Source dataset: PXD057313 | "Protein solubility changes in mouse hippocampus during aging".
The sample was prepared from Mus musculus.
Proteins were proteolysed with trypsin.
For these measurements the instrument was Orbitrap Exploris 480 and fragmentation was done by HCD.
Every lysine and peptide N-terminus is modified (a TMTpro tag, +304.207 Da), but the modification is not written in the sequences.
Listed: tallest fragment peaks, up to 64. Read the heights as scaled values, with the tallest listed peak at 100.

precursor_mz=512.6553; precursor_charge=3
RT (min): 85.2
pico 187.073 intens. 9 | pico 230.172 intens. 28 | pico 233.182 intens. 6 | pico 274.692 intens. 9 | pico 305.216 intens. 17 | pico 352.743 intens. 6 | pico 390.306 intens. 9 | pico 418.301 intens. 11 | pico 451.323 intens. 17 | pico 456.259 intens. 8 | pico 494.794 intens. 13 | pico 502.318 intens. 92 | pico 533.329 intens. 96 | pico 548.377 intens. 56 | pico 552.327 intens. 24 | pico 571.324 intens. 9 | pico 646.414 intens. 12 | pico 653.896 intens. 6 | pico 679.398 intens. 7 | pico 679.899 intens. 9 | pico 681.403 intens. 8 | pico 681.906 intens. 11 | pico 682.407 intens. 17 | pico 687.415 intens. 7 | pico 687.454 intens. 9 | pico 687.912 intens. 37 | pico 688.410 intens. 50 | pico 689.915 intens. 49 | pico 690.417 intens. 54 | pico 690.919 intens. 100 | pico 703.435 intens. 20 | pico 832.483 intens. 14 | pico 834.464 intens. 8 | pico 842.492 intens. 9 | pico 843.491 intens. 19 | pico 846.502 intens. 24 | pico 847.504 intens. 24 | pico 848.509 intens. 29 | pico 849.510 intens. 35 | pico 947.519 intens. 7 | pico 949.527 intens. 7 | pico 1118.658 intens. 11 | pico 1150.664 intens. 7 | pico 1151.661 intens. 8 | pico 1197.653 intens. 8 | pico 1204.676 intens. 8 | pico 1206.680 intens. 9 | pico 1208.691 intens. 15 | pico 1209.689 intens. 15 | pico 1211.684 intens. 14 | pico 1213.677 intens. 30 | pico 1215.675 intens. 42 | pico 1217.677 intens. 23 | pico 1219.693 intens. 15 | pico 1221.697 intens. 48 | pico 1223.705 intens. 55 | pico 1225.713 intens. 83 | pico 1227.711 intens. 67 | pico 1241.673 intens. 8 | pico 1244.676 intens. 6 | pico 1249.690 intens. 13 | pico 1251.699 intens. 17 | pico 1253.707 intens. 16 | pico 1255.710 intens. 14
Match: LDLGERPK, firm
Elemental formula: C56[13C]14H120N14[15N]4O19 | Calculated mass: 1534.9328 Da | Precursor error: +7.3 ppm | Explained intensity: 26% | Bond coverage: 7 of 7 | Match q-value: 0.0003 | Protein match: Cilia- and flagella-associated protein 418 (Cfap418, Q3UJP5) | Location: 24-31 | Protein's organism: Mus musculus | Measured neutral mass: 1534.944 Da
Peaks accounted for:
pico 187.073 intens. 9 = unknown | pico 230.172 intens. 28 = unknown | pico 233.182 intens. 6 = unknown | pico 274.692 intens. 9 = y2++ | pico 305.216 intens. 17 = intact tag | pico 352.743 intens. 6 = y3++ | pico 390.306 intens. 9 = a1+ | pico 418.301 intens. 11 = b1+ | pico 451.323 intens. 17 = y1+ | pico 456.259 intens. 8 = internal-LGER | pico 494.794 intens. 13 = b6++ | pico 502.318 intens. 92 = y6++ | pico 533.329 intens. 96 = b2+ | pico 548.377 intens. 56 = y2+ | pico 552.327 intens. 24 = unknown | pico 571.324 intens. 9 = unknown | pico 646.414 intens. 12 = b3+ | pico 653.896 intens. 6 = unknown | pico 679.398 intens. 7 = unknown | pico 679.899 intens. 9 = unknown | pico 681.403 intens. 8 = unknown | pico 681.906 intens. 11 = unknown | pico 682.407 intens. 17 = unknown | pico 687.415 intens. 7 = unknown | pico 687.454 intens. 9 = y3-NH3+ | pico 687.912 intens. 37 = unknown | pico 688.410 intens. 50 = unknown | pico 689.915 intens. 49 = unknown | pico 690.417 intens. 54 = unknown | pico 690.919 intens. 100 = unknown | pico 703.435 intens. 20 = b4+ | pico 832.483 intens. 14 = b5+ | pico 834.464 intens. 8 = unknown | pico 842.492 intens. 9 = unknown | pico 843.491 intens. 19 = unknown | pico 846.502 intens. 24 = unknown | pico 847.504 intens. 24 = unknown | pico 848.509 intens. 29 = unknown | pico 849.510 intens. 35 = unknown | pico 947.519 intens. 7 = unknown | pico 949.527 intens. 7 = unknown | pico 1118.658 intens. 11 = y7+ | pico 1150.664 intens. 7 = unknown | pico 1151.661 intens. 8 = unknown | pico 1197.653 intens. 8 = unknown | pico 1204.676 intens. 8 = unknown | pico 1206.680 intens. 9 = unknown | pico 1208.691 intens. 15 = unknown | pico 1209.689 intens. 15 = unknown | pico 1211.684 intens. 14 = unknown | pico 1213.677 intens. 30 = unknown | pico 1215.675 intens. 42 = unknown | pico 1217.677 intens. 23 = unknown | pico 1219.693 intens. 15 = unknown | pico 1221.697 intens. 48 = unknown | pico 1223.705 intens. 55 = unknown | pico 1225.713 intens. 83 = unknown | pico 1227.711 intens. 67 = unknown | pico 1241.673 intens. 8 = unknown | pico 1244.676 intens. 6 = unknown | pico 1249.690 intens. 13 = unknown | pico 1251.699 intens. 17 = unknown | pico 1253.707 intens. 16 = unknown | pico 1255.710 intens. 14 = unknown